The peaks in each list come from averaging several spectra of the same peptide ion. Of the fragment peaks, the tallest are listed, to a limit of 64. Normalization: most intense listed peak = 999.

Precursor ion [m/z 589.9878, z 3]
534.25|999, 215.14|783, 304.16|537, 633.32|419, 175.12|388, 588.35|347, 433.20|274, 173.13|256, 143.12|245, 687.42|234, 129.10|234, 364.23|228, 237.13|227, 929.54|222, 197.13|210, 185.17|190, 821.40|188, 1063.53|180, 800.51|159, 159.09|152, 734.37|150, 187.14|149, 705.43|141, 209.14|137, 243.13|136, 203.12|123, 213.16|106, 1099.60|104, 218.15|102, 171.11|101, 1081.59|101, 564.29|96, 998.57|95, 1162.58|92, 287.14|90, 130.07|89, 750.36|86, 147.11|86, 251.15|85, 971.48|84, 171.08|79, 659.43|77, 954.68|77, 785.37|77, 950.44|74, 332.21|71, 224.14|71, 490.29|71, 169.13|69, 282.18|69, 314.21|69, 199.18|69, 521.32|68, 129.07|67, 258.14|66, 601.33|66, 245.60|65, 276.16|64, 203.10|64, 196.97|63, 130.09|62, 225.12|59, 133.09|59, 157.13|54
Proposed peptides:
1. EILIHVLESTVTEER (confident)
PTMs: none | Theoretical neutral mass: 1766.9414 Da | Share of listed intensity explained: 62% | Backbone bonds with an ion: 10 of 14 | Protein: HTH-type transcriptional regulator AcrR (acrR, P0ACS9) | Residues: 91-105 | Taxon: Escherichia coli
Assignments: 175.12 = y1, 185.17 = internal VL-CO, 209.14 = internal HV-CO, 213.16 = internal VL, 215.14 = a2, 225.12 = b2-H2O, 237.13 = internal HV, 243.13 = b2, 251.15 = internal IH, 287.14 = y2-NH3, 304.16 = y2, 364.23 = internal LIH, 433.20 = y3, 534.25 = y4, 588.35 = b5-H2O, 633.32 = y5, 687.42 = b6-H2O, 705.43 = b6, 734.37 = y6, 800.51 = b7-H2O, 821.40 = y7, 929.54 = b8-H2O, 950.44 = y8, 1063.53 = y9

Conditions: The sample originates from Escherichia coli. Acquired with HCD fragmentation.